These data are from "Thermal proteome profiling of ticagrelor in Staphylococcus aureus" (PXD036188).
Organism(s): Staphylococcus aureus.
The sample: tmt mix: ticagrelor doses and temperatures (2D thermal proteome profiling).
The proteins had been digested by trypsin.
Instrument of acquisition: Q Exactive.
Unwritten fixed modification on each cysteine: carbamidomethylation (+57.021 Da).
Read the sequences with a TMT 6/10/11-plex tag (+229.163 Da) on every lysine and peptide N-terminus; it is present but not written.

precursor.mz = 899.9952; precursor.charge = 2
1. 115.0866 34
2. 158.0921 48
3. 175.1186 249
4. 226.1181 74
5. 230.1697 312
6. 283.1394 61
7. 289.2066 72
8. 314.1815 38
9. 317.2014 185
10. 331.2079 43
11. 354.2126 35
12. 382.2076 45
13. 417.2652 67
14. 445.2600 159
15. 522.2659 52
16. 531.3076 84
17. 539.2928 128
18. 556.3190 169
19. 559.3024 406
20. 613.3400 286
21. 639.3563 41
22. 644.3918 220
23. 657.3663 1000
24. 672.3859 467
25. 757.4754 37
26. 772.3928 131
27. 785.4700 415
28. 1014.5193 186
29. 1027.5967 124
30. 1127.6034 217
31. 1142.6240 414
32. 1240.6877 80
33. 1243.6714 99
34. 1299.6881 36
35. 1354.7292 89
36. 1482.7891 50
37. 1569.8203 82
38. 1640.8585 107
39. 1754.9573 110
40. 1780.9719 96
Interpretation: SQNIILEDTPQGVR - almost certain
Chemical formula: C74[13C]4H132N21[15N]O26
Monoisotopic mass: 1797.9788 Da
Precursor mass error: -1.6 ppm
Explained intensity: 87%
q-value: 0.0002
Source protein: Cysteine--tRNA ligase (cysS, Q932G0)
Position in protein: 449-462
Measured neutral mass: 1797.976 Da
Residues the ladder does not order: L6-E7, P10-Q11, G12-V13
Annotation:
* 657.3663 = y6
* 672.3859 = b4
* 785.4700 = b5
* 1142.6240 = b8
* 559.3024 = b3
* 230.1697 = whole tag
* 175.1186 = y1
* 644.3918 = a4
* 1127.6034 = y10
* 1014.5193 = y9
* 317.2014 = b1
* 556.3190 = y5
* 445.2600 = b2
* 772.3928 = y7
* 539.2928 = y5-NH3
* 1027.5967 = b7
* 1243.6714 = b9
* 1354.7292 = y12
* 531.3076 = a3
* 1240.6877 = y11
* 226.1181 = internal-PQ
* 289.2066 = a1
* 417.2652 = a2
* 283.1394 = internal-PQG
* 1482.7891 = y13
* 158.0921 = y1-NH3
* 382.2076 = internal-PQGV
* 331.2079 = y3
* 639.3563 = y6-H2O
* 314.1815 = y3-NH3
* 757.4754 = a5